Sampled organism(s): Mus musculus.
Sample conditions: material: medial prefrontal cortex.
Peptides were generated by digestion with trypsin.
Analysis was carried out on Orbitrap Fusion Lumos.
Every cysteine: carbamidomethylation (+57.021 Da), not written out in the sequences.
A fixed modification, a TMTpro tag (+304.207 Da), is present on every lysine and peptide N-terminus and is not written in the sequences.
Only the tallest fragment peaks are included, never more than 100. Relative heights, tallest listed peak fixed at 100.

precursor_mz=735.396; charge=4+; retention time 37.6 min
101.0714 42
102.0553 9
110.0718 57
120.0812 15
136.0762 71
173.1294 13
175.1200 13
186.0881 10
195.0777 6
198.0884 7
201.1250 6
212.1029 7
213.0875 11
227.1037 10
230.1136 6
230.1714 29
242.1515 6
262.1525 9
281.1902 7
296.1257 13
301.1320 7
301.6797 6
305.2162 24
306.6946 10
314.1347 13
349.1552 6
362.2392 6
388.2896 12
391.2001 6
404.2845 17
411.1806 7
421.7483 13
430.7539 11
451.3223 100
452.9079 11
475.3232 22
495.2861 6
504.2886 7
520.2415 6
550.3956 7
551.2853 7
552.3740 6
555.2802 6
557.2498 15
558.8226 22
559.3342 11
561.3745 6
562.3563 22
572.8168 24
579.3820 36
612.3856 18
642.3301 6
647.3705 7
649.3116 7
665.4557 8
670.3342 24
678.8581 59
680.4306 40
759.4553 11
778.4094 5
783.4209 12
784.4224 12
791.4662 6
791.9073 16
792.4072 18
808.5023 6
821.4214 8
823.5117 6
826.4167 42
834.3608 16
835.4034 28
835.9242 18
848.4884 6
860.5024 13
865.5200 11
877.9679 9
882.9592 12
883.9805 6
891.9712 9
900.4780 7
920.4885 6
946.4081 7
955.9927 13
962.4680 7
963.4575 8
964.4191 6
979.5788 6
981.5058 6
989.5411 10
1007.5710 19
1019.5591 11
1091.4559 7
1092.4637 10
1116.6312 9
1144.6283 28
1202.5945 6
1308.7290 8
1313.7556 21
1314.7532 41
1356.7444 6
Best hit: VAHFTFHPDPESLQYGQTQK
Confidence: 0.99
Mods: only the fixed ones
Explained intensity: 64%
Backbone bonds with an ion: 14 of 19
Source protein: 2-oxoisovalerate dehydrogenase subunit beta, mitochondrial (Bckdhb, Q6P3A8)
Location: 49-68
Protein's organism: Mus musculus
Observed mass: 2937.555 Da
Stretches of unproven order: P8-D9, P10-E11, S12-L13, Y15-Q17
Fragment ions:
451.3223 → y1
136.0762 → Imm-Y
678.8581 → b9++
110.0718 → Imm-H
101.0714 → Imm-Q
826.4167 → b12-H2O++
680.4306 → y3
579.3820 → y2
1144.6283 → b7
305.2162 → whole tag
572.8168 → b7++
475.3232 → b2
562.3563 → y2-NH3
1007.5710 → b6
612.3856 → b3
792.4072 → b11++ 13C
404.2845 → b1
791.9073 → b11++
120.0812 → Imm-F
421.7483 → b5-H2O++
955.9927 → b14++
173.1294 → internal SL-CO
860.5024 → b5
296.1257 → internal PES-H2O
314.1347 → internal PES
882.9592 → b13-H2O++
783.4209 → y11-NH3++
213.0875 → internal PD
430.7539 → b5++
452.9079 → b9+++
759.4553 → b4
186.0881 → internal GQ
227.1037 → internal PE
306.6946 → b3++
1116.6312 → a7
891.9712 → b13++
102.0553 → Imm-E
212.1029 → internal QT-H2O
504.2886 → b6++
848.4884 → y5-NH3
979.5788 → a6
555.2802 → internal PESLQ
230.1136 → internal QT
495.2861 → b6-H2O++
242.1515 → internal LQ
201.1250 → internal SL
1356.7444 → y9
349.1552 → internal QYG
561.3745 → y2-H2O
791.4662 → y4-NH3
Probable second peptide in the scan: GLGDCLVK [z=2] - y2 550.3956, b4 647.3705, y4 823.5117, b6 920.4885, b7 1019.5591